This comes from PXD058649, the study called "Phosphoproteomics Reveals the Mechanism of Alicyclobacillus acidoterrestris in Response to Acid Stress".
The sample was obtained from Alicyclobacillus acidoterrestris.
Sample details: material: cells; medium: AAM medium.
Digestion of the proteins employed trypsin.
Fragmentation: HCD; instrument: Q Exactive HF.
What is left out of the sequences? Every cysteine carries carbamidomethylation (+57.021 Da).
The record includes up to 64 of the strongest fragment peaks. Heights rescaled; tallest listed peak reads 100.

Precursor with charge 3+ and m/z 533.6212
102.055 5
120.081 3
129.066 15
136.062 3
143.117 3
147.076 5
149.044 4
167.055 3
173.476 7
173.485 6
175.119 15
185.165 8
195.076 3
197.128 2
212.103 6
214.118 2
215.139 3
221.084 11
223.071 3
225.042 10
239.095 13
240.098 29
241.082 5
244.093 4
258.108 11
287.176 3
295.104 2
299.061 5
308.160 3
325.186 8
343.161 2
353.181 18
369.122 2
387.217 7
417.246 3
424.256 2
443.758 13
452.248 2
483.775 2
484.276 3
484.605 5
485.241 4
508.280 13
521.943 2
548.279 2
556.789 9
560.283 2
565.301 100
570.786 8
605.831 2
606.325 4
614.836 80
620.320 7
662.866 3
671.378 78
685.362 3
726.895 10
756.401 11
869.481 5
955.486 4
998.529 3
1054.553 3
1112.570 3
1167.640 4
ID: EQLVNEIAERIER
Confidence in the match: confident
Error: -0.4 ppm
Cleavages seen: 9 of 12
Taxon: Alicyclobacillus acidoterrestris
Order not fixed by the main ion series: E1-Q2, A8-E9, I11-E12
Interpreted peaks:
102.055  a1
175.119  y1
214.118  internal VN
240.098  b2-H2O
241.082  b2-NH3
244.093  internal NE
258.108  b2
287.176  y4^2
343.161  internal VNE
353.181  b3-H2O
387.217  y6^2
417.246  y3
443.758  y7^2
452.248  b4-H2O
508.280  y8^2
556.789  y9-NH3^2
565.301  y9^2
605.831  y10-H2O^2
606.325  y10-NH3^2
614.836  y10^2
662.866  y11-NH3^2
671.378  y11^2
685.362  y5-NH3
726.895  y12-NH3^2
756.401  y6-NH3
869.481  y7-NH3
998.529  y8-NH3
1112.570  y9-NH3